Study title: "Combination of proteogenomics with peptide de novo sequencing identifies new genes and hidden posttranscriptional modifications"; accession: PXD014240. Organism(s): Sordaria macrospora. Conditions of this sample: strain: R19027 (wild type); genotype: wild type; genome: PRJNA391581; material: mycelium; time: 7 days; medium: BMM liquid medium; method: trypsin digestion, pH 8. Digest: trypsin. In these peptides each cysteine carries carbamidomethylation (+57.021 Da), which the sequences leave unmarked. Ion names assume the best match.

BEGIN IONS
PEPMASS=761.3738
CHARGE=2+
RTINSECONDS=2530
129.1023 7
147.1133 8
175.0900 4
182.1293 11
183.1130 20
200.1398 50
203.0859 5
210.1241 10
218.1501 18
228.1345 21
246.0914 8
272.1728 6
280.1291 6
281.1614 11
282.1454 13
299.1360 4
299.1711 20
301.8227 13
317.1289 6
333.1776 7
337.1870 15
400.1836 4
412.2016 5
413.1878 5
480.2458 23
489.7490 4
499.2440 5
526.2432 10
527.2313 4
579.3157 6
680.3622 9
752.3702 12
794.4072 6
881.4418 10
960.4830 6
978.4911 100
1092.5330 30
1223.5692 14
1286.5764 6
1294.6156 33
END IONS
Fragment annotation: 147.11 = y1+, 218.15 = y2+, 333.18 = y3+, 480.25 = y4+, 579.32 = y5+, 680.36 = y6+, 794.41 = y7+, 881.44 = y8+, 978.49 = y9+, 489.75 = y9++, 1092.53 = y10+, 1223.57 = y11+, 1294.62 = y12+, 228.13 = b2+, 299.17 = b3+, 129.10 = y1-H2O+, 960.48 = y9-H2O+, 210.12 = b2-H2O+, 281.16 = b3-H2O+, 282.15 = b3-NH3+, 412.20 = b4-H2O+, 413.19 = b4-NH3+, 526.24 = b5-H2O+, 527.23 = b5-NH3+, 1286.58 = b12-H2O+, 200.14 = a2+, 752.37 = precursor-H2O++, 175.09 = internal AM-CO, 203.09 = internal AM, 246.09 = internal MN, 299.14 = internal NPS, 317.13 = internal AMN, 400.18 = internal PSNT
Call: QVAMNPSNTVFDAK
Match confidence: very strong
Other contenders: n/a
Formula: C65H104N18O22S
Theoretical neutral mass: 1520.7293 Da
Error: +2.4 ppm
Backbone bonds with an ion: 12 of 13
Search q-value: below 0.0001
Neutral mass: 1520.733 Da
Termini: one end was not made by the enzyme